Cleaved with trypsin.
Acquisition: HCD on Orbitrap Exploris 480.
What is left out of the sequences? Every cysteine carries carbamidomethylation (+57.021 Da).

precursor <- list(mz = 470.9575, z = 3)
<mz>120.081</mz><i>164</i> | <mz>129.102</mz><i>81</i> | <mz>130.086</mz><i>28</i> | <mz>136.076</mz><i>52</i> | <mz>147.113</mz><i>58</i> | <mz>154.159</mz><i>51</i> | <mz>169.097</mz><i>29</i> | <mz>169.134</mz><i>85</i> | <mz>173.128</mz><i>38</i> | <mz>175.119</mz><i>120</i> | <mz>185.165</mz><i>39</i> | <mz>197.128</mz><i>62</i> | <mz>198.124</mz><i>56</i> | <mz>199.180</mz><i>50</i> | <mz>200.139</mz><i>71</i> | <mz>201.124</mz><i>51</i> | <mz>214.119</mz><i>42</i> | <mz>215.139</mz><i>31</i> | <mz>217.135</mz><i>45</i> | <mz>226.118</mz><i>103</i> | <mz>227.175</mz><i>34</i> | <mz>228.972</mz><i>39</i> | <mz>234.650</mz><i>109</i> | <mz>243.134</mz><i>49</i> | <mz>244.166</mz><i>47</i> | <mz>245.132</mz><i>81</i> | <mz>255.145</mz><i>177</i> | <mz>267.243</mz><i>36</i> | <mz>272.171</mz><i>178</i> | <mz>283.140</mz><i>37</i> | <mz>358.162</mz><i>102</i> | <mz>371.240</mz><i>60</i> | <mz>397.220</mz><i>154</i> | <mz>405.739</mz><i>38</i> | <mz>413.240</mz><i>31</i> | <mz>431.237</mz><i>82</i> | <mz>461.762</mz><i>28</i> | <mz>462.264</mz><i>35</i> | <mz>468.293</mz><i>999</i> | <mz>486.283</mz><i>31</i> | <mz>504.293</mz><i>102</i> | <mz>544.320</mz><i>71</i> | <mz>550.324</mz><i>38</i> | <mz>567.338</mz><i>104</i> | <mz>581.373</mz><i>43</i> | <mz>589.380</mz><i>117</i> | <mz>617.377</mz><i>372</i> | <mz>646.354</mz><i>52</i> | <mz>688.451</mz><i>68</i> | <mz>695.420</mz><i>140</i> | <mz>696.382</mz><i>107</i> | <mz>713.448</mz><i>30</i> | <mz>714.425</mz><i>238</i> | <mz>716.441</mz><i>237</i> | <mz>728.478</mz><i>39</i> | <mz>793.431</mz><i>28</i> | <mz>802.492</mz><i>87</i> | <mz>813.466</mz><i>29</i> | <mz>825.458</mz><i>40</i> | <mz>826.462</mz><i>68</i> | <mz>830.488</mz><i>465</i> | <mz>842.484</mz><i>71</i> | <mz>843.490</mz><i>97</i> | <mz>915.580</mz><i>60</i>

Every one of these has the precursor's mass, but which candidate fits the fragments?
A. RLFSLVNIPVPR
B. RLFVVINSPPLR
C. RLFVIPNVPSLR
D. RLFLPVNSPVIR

A, peptide RLFSLVNIPVPR. Series b and y, matched ions: 11 for A, 2 for B, 1 for C and 1 for D.

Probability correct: 99%
Annotated peaks: 468.293 is y4, 830.488 is b7, 617.377 is b5, 716.441 is b6, 272.171 is y2, 255.145 is y2-NH3, 120.081 is Imm-F, 695.420 is y6, 175.119 is y1, 589.380 is a5, 234.650 is y4++, 504.293 is b4, 802.492 is a7, 169.134 is int. PV-CO, 688.451 is a6, 197.128 is int. PV, 371.240 is y3, 201.124 is int. SL, 581.373 is y5, 214.119 is int. VN, 173.128 is int. SL-CO, 486.283 is b4-H2O, 813.466 is b7-NH3